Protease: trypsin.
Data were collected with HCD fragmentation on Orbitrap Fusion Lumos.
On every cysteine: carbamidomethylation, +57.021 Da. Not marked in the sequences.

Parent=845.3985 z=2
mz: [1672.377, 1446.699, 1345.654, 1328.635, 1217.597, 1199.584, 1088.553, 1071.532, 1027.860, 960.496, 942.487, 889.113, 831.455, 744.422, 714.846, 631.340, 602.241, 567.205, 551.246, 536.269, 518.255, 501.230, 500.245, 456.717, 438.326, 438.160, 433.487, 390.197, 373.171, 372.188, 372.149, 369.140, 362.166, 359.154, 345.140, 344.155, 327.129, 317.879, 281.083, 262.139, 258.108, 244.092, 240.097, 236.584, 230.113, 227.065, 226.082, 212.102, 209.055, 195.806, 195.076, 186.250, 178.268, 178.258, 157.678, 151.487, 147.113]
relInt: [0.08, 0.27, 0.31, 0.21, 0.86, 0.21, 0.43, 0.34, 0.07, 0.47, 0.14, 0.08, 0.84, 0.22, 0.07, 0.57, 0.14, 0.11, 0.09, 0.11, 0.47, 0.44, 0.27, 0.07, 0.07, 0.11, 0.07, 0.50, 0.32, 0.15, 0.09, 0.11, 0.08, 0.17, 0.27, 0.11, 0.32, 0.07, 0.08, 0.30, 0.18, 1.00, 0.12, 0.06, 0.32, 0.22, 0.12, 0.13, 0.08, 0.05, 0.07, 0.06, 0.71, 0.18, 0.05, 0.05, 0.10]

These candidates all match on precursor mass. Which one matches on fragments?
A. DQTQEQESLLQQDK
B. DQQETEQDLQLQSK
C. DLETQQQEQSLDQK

A. b and y ions matched: 15 for A, 7 for B and 2 for C.

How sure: near certain, 99%
Labelled peaks: 147.11 = y1, 262.14 = y2, 390.20 = y3, 518.26 = y4, 631.34 = y5, 744.42 = y6, 831.46 = y7, 960.50 = y8, 1088.55 = y9, 1217.60 = y10, 1345.65 = y11, 1446.70 = y12, 244.09 = b2, 345.14 = b3, 602.24 = b5, 372.19 = y3-18, 373.17 = y3-17, 500.25 = y4-18, 501.23 = y4-17, 942.49 = y8-18, 1071.53 = y9-17, 536.27 = y9-17^2+, 1199.58 = y10-18, 1328.64 = y11-17, 714.85 = y12-18^2+, 226.08 = b2-18, 227.07 = b2-17, 327.13 = b3-18, 212.10 = int QT-18, 230.11 = int QT, 240.10 = int QE-18, 258.11 = int QE, 359.15 = int TQE, 372.15 = int QQD